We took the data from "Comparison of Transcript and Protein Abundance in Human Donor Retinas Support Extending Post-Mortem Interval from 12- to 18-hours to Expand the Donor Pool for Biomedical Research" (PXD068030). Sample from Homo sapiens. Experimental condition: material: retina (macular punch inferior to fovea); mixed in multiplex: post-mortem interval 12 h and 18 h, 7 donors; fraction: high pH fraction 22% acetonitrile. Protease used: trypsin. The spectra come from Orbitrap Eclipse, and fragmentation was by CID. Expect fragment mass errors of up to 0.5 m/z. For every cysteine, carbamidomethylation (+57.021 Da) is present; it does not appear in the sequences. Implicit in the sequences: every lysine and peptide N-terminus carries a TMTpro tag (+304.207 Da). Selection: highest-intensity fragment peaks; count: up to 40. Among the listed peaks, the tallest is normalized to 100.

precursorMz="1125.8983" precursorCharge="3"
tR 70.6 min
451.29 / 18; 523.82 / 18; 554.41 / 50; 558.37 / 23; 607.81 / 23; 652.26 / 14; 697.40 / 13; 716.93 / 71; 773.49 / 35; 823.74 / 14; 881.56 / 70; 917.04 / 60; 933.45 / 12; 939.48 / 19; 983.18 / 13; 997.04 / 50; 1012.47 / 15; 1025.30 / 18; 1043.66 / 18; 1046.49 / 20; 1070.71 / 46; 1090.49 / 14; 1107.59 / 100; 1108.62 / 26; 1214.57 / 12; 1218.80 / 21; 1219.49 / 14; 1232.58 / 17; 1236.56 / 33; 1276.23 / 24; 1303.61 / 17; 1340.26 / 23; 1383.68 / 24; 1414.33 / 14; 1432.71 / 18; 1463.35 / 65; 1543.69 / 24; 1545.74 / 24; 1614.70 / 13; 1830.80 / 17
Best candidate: AYHEQLSVAEITN[Deamidated]ACFEPANQM[Oxidation]VK, 98%
Modified residues: deamidation on N13 and oxidation on M22
Monoisotopic mass: 3374.6772 Da
Precursor error: -1.2 ppm
Bond coverage: 16 of 23
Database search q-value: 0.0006
Measured neutral mass: 3374.673 Da
Residues whose order the peaks leave open: A1-Q5, S7-V8, P18-A19, M22-V23
Explained peaks:
451.29 / 18 = y1; 523.82 / 18 = b6++; 554.41 / 50 = y7++; 558.37 / 23 = b7-H2O++; 607.81 / 23 = unassigned; 652.26 / 14 = b9++; 697.40 / 13 = y3; 716.93 / 71 = b10++; 773.49 / 35 = b11++; 823.74 / 14 = b12++; 881.56 / 70 = b13++; 917.04 / 60 = b14++; 933.45 / 12 = b5; 939.48 / 19 = y5; 983.18 / 13 = unassigned; 997.04 / 50 = b15++; 1012.47 / 15 = unassigned; 1025.30 / 18 = unassigned; 1043.66 / 18 = unassigned; 1046.49 / 20 = b6; 1070.71 / 46 = b16++; 1090.49 / 14 = y7-NH3; 1107.59 / 100 = y7; 1108.62 / 26 = y7 iso1; 1214.57 / 12 = b8-H2O; 1218.80 / 21 = unassigned; 1219.49 / 14 = b19++ or y8-NH3; 1232.58 / 17 = b8; 1236.56 / 33 = y8; 1276.23 / 24 = b20++; 1303.61 / 17 = b9; 1340.26 / 23 = b21++; 1383.68 / 24 = y9; 1414.33 / 14 = unassigned; 1432.71 / 18 = b10; 1463.35 / 65 = b23++; 1543.69 / 24 = y10; 1545.74 / 24 = b11; 1614.70 / 13 = y11; 1830.80 / 17 = y13